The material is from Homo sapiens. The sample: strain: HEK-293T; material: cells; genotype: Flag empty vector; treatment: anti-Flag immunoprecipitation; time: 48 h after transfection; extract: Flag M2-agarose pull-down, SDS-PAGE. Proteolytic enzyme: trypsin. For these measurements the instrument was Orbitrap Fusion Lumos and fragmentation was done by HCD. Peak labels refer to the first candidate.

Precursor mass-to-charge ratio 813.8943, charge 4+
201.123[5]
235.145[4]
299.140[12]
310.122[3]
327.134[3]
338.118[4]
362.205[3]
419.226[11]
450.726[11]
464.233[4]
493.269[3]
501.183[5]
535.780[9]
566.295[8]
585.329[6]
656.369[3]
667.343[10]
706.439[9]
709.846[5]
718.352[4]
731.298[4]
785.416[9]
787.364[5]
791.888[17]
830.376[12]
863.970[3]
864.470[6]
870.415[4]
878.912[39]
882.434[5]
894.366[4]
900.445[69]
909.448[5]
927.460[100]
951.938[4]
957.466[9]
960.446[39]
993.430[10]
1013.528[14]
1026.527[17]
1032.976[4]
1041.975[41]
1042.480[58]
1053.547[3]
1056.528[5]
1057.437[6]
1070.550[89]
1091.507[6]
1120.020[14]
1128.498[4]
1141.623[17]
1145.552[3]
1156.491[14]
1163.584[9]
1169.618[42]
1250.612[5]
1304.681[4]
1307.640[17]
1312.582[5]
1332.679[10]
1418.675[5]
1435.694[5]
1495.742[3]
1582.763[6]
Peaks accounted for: nothing assigned
Ranking: unidentified
Precursor neutral mass: 3251.548 Da